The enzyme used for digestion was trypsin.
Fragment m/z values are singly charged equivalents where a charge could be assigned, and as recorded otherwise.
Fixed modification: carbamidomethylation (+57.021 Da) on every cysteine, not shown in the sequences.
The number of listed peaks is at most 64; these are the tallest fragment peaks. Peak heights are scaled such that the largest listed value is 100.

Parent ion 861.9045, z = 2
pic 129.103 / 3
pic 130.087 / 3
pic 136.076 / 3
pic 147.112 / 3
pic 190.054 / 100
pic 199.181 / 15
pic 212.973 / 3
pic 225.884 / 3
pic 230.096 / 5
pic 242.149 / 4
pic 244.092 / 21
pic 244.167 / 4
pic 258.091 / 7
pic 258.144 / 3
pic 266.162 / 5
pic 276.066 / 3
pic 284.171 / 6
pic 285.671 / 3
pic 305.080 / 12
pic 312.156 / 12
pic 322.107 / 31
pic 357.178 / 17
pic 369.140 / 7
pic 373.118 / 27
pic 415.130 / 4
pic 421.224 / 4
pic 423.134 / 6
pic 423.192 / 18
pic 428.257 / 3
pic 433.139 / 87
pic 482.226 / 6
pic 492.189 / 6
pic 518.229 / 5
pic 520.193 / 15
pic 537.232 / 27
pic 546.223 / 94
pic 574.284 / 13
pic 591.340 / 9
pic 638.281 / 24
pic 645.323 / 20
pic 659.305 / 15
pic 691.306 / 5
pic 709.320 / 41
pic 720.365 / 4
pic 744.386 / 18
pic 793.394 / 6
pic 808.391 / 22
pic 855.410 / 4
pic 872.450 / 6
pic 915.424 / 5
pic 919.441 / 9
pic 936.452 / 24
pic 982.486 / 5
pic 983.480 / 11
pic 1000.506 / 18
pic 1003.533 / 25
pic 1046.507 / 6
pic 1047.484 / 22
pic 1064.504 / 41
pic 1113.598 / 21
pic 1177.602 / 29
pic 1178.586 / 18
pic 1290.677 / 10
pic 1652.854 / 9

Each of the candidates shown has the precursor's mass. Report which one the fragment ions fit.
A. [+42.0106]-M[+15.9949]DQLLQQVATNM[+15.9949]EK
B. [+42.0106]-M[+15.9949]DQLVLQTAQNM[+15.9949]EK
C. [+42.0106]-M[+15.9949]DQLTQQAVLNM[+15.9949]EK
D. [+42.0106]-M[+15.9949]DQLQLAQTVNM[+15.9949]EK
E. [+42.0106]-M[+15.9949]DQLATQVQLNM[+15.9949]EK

Best fit: A
Match counts for b and y ions: 16 for A, 9 for B, 9 for C, 10 for D and 9 for E.

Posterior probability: 0.99
Fragment ions:
mz,ion
147.112,y1 +K
423.192,y3 +M[+15.9949]E
537.232,y4 +N
638.281,y5 +T
709.320,y6 +A
808.391,y7 +V
936.452,y8 +Q
1064.504,y9 +Q
1177.602,y10 +L
1290.677,y11 +L
190.054,b1 +[+42.0106]-M[+15.9949]
305.080,b2 +D
433.139,b3 +Q
546.223,b4 +L
659.305,b5 +L
915.424,b7 +QQ
129.103,y1-H2O
130.087,y1-NH3
258.144,y2-H2O
574.284,y5-CH4SO
645.323,y6-CH4SO
691.306,y6-H2O
744.386,y7-CH4SO
872.450,y8-CH4SO
1000.506,y9-CH4SO
1046.507,y9-H2O
1047.484,y9-NH3
1113.598,y10-CH4SO
369.140,b3-CH4SO
415.130,b3-H2O
482.226,b4-CH4SO
518.229,a4
242.149,int QL
244.092,int DQ
357.178,int DQL